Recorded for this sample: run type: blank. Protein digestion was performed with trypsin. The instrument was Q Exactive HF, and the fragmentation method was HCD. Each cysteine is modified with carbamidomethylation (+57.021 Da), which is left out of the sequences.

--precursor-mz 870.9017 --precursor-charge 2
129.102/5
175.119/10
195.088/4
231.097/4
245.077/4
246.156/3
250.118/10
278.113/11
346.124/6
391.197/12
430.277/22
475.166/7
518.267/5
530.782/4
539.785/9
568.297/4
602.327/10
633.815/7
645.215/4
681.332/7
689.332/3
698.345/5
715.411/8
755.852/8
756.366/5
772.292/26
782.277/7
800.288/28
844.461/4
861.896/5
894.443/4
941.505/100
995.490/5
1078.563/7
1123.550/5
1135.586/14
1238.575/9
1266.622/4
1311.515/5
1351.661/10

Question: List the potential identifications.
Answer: TEDEMGHPEIGDAIAR
ID confidence: 0.99

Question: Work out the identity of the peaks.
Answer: 175.119 is y1+, 246.156 is y2+, 430.277 is y4+, 602.327 is y6+, 715.411 is y7+, 941.505 is y9+, 1078.563 is y10+, 539.785 is y10++, 1135.586 is y11+, 568.297 is y11++, 1266.622 is y12+, 633.815 is y12++, 755.852 is y14++, 231.097 is b2+, 346.124 is b3+, 475.166 is b4+, 800.288 is b7+, 1311.515 is b12+, 530.782 is y10-H2O++, 689.332 is y13-H2O++, 645.215 is b6-H2O+, 782.277 is b7-H2O+, 772.292 is a7+, 861.896 is precursor-H2O++, 195.088 is GH internal, 245.077 is ED internal

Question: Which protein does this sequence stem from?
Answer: Farnesyl pyrophosphate synthase (FDPS, P14324), residues 95 to 110.